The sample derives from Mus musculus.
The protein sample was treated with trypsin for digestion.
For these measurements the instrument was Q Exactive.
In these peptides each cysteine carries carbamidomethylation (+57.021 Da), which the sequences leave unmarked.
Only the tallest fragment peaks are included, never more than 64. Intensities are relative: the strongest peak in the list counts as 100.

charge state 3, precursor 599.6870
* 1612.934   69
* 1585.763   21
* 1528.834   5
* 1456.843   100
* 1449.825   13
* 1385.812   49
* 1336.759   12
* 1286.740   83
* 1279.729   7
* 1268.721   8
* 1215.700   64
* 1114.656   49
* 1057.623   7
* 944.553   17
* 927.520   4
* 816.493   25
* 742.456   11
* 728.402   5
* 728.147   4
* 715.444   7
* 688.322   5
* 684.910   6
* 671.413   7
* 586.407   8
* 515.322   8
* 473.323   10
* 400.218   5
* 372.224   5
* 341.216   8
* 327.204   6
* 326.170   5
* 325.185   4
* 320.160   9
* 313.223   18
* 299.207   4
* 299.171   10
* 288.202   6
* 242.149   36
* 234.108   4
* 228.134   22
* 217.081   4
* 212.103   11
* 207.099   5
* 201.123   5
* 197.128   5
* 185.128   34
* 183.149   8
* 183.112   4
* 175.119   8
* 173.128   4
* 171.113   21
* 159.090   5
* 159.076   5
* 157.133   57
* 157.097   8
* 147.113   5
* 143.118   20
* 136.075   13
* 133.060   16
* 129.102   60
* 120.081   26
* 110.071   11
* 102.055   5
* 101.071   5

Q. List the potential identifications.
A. ALGVAVATGLQTELGKIR (confidence 90%)

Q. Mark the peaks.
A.
- immonium Q, 101.071
- immonium E, 102.055
- int. GV-CO, 129.102
- int. LG-CO, 143.118
- int. GV, 157.097
- a2, 157.133
- int. TG, 159.076
- int. LG, 171.113
- y1, 175.119
- b2, 185.128
- int. GVA, 228.134
- b3, 242.149
- y2, 288.202
- int. GLQ, 299.171
- int. LGK, 299.207
- a4, 313.223
- int. GVAV, 327.204
- b4, 341.216
- int. TGLQ, 400.218
- y4, 473.323
- y5, 586.407
- y6, 715.444
- y7, 816.493
- y8-NH3, 927.520
- y8, 944.553
- y10, 1114.656
- y11, 1215.700
- y12-H2O, 1268.721
- y12, 1286.740
- y13, 1385.812
- y14, 1456.843
- y16, 1612.934

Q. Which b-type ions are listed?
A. b2, b3 and b4.

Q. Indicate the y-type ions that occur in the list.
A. y1, y2, y4, y5, y6, y7, y8, y10, y11, y12, y13, y14 and y16.